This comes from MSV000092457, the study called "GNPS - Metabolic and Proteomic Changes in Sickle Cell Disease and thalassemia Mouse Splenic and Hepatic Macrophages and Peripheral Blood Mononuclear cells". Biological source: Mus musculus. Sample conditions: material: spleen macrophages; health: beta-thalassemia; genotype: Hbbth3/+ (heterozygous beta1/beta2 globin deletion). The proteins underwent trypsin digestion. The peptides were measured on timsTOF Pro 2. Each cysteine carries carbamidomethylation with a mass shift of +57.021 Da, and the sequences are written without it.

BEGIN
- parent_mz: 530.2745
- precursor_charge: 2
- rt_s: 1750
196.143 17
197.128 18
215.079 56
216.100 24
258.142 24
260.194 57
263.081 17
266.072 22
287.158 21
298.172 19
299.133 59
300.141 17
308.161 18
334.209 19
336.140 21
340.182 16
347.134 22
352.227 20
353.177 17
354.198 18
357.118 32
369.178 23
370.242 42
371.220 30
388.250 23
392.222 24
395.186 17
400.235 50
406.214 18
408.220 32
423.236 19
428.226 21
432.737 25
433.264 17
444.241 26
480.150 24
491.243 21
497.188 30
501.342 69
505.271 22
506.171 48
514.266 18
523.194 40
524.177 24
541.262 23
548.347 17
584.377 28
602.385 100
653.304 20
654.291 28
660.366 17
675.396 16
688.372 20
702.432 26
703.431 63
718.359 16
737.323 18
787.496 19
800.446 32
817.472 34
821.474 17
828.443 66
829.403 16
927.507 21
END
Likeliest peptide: CVN[-17.0265]TTLQIK
Posterior probability: 55%
Identified fragments: 260.194 -> y2; 352.227 -> y6^2; 357.118 -> b3; 370.242 -> y3-18; 371.220 -> y3-17; 388.250 -> y3; 392.222 -> y7-17^2; 444.241 -> internal TTLQ; 501.342 -> y4; 584.377 -> y5-18; 602.385 -> y5; 654.291 -> b6-18; 703.431 -> y6; 800.446 -> y7